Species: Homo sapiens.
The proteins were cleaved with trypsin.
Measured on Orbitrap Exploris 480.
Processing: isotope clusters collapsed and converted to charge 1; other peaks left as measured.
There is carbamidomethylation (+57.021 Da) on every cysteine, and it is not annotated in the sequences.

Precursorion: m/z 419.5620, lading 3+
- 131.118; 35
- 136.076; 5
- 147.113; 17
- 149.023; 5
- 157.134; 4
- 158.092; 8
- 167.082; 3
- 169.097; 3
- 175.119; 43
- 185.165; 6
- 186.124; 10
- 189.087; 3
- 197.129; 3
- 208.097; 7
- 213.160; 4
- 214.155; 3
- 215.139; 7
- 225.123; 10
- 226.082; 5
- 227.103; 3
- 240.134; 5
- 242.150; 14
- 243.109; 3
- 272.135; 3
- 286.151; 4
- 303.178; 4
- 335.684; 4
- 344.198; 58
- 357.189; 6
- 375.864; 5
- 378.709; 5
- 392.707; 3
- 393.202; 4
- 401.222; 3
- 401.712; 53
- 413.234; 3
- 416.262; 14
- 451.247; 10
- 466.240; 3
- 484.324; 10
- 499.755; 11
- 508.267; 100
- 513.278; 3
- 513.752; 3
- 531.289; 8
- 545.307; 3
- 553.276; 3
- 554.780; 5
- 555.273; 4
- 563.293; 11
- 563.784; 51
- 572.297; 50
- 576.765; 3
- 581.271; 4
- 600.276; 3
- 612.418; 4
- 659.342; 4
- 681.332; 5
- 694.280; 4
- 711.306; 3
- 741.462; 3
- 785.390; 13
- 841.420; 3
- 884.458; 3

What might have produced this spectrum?
LQNVN[Deamidated]RDIQR (confidence 0.99)

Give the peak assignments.
| m/z | ion |
|---|---|
| 175.119 | y1 |
| 303.178 | y2 |
| 416.262 | y3 |
| 531.289 | y4 |
| 344.198 | y5^2 |
| 401.712 | y6^2 |
| 451.247 | y7^2 |
| 508.267 | y8^2 |
| 572.297 | y9^2 |
| 242.150 | b2 |
| 841.420 | b7 |
| 158.092 | y1-NH3 |
| 286.151 | y2-NH3 |
| 513.278 | y4-H2O |
| 335.684 | y5-NH3^2 |
| 785.390 | y6-NH3 |
| 392.707 | y6-H2O^2 |
| 393.202 | y6-NH3^2 |
| 884.458 | y7-NH3 |
| 499.755 | y8-NH3^2 |
| 563.293 | y9-H2O^2 |
| 563.784 | y9-NH3^2 |
| 225.123 | b2-NH3 |
| 214.155 | a2 |
| 243.109 | int(QN) |
| 272.135 | int(N[Deamidated]R) |

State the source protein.
DNA repair protein RAD50 (RAD50, Q92878), residues 754 to 763.